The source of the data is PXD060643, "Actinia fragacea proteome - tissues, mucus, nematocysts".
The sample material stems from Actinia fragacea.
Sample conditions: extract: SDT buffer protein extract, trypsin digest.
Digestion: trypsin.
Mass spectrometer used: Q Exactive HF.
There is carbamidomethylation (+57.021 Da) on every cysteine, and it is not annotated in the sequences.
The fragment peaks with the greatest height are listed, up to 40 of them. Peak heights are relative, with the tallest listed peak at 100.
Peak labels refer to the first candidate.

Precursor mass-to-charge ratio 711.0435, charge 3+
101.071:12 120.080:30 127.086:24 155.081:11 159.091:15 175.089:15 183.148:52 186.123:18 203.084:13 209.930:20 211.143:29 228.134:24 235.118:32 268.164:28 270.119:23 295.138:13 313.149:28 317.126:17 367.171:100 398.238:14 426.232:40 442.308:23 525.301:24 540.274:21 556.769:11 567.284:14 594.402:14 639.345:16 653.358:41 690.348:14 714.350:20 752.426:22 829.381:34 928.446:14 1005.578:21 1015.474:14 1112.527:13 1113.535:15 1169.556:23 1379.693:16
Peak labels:
mz,ion
270.119,y2
367.171,y3
567.284,y5
714.350,y6
829.381,y7
928.446,y8
1015.474,y9
1112.527,y10
556.769,y10 2+
1169.556,y11
1379.693,y13
690.348,y13 2+
228.134,b2
426.232,b4
540.274,b5
653.358,b6
752.426,b7
398.238,a4
127.086,internal GP-CO
155.081,internal GP
183.148,internal PI-CO
211.143,internal PI
235.118,internal PH
268.164,internal PIG
295.138,internal NPT-H2O
313.149,internal NPT
525.301,internal PTNIV
120.080,immonium F
1113.535,y10 13C
Putative peptide: INPTNIVPIGPSVDFSLPHN - 99%
Elemental formula: C97H151N25O29; Mass error: -1.1 ppm; Matched intensity: 80%; Bonds covered: 14 of 19; Source protein: Uncharacterized protein LOC116295164 (LOC116295164, A0A6P8I1K6); Protein positions: 277-296; Termini: one end was not made by the enzyme; Order taken from the database: I1-N2, P3-T4, P8-I9, S16-L17, H19-N20